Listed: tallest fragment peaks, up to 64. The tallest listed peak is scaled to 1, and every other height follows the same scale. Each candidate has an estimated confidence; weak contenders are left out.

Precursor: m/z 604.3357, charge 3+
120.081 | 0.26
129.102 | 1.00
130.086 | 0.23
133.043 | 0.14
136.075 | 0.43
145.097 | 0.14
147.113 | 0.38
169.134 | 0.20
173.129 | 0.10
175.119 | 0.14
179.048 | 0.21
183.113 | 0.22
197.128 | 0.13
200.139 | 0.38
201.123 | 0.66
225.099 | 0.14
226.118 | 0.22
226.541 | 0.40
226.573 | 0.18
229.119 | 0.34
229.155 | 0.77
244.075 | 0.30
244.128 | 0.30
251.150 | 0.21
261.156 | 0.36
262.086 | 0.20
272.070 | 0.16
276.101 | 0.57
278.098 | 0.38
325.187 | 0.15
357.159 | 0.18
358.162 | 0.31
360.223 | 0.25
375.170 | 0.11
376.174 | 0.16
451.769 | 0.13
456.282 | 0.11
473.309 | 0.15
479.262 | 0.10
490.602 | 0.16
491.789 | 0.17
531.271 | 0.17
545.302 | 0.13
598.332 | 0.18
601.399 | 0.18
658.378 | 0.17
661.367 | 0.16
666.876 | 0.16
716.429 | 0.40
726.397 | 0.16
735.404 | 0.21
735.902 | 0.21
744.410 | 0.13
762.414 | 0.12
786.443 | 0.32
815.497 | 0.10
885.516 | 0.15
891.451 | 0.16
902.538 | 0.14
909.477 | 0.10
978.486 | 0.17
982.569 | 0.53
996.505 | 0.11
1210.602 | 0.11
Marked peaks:
129.102  y1-H2O
130.086  y1-NH3
147.113  y1
201.123  a2
229.119  b2
244.128  y2-NH3
261.156  y2
360.223  y3
451.769  y8 2+
456.282  y4-NH3
473.309  y4
479.262  b4
490.602  y13 3+
598.332  prec-H2O 3+
601.399  y5
661.367  b6-H2O
666.876  y12 2+
716.429  y6
726.397  b13 2+
735.404  y13 2+
735.902  y13 2+ 13C
762.414  b7-H2O
815.497  y7
885.516  y8-NH3
891.451  b8-H2O
902.538  y8
909.477  b8
978.486  b9-H2O
996.505  b9
1210.602  b11
Putative peptide: EVIHSLTESVDKIVNK (99%)
Theoretical neutral mass: 1809.9836 Da
Precursor mass error: +0.9 ppm
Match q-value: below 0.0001
Measured neutral mass: 1809.985 Da
Residues whose order the peaks leave open: E1-V2, S5-E8

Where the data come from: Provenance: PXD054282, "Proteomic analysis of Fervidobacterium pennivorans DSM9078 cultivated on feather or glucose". Organism(s): Fervidobacterium pennivorans DSM 9078. Sample conditions: strain: DSM 9078; genome: CP003260. Protein digestion was performed with trypsin. Source instrument: Orbitrap Exploris 480.